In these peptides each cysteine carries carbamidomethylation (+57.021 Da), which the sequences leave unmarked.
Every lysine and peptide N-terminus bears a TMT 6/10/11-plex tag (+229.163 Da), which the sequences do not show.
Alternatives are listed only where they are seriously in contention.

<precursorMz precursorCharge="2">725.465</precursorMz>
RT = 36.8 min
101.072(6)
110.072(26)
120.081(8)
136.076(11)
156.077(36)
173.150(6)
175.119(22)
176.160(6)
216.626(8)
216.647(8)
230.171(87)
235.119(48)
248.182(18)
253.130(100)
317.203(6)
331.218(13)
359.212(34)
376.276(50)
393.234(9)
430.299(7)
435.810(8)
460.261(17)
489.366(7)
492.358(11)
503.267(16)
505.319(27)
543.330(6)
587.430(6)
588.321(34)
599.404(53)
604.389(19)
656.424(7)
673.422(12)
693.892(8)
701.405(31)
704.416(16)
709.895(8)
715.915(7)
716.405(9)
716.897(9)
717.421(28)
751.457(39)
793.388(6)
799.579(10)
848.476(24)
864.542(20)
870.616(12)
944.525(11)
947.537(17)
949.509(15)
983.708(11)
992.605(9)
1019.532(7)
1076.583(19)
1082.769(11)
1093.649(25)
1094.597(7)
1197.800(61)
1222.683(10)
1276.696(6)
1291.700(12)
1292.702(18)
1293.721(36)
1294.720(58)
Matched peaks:
  253.13 y2
  230.17 intact tag
  1197.80 b7
  599.40 b7^2
  235.12 y2-H2O
  156.08 y1
  110.07 Imm-H
  870.62 b4
  983.71 b5
  1082.77 b6
  492.36 b5^2
  799.58 b3
  435.81 b4^2
  587.43 b1
Call: KLVAIVDPH - 99%
Matched intensity: 37%
Cleavages seen: 7 of 8
Measured neutral mass: 1448.915 Da
Residues the ladder does not order: L2-V3

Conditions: The sample was obtained from Rattus norvegicus. Conditions of this sample: material: adenohypophysis; multiplexed conditions: negative control and GnRH (gonadorelin) treated. Proteolysis was carried out with trypsin. Setup: Q Exactive HF, HCD.